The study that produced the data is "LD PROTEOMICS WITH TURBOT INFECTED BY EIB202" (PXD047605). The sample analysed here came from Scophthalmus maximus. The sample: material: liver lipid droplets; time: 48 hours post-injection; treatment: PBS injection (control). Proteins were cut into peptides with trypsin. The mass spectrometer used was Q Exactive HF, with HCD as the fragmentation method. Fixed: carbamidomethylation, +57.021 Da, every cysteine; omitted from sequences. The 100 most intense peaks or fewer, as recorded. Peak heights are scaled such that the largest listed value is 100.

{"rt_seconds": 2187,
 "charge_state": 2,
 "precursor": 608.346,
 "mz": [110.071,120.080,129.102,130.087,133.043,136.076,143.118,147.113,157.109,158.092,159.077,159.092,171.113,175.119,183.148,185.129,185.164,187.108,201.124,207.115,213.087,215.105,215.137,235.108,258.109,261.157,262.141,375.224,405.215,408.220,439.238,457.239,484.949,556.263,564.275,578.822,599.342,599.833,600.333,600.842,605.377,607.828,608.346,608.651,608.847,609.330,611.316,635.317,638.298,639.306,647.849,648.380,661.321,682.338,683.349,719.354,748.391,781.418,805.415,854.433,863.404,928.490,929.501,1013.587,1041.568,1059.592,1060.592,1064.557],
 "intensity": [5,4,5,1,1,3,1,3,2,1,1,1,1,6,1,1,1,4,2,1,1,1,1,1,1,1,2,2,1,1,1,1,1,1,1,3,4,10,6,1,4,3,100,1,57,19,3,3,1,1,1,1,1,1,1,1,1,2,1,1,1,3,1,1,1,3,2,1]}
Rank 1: RPELDAVFIR
How sure: 0.99
PTMs: none; Molecular formula: C55H90N16O15; Calculated monoisotopic mass: 1214.6772 Da; Neutral mass: 1214.677 Da; Stretches of unproven order: P2-D5, A6-V7
Identified fragments: 120.080 -> imm(F); 157.109 -> y_1-H2O; 158.092 -> y_1-NH3; 175.119 -> y_1; 599.342 -> p-H2O^2+; 599.833 -> p-NH3^2+; 600.333 -> p-NH3^2+ M+1; 605.377 -> y_5; 608.346 -> p^2+; 608.847 -> p^2+ M+1; 611.316 -> b_5; 781.418 -> b_7; 928.490 -> b_8; 929.501 -> b_8 M+1; 1041.568 -> b_9; 1059.592 -> y_9; 1060.592 -> y_9 M+1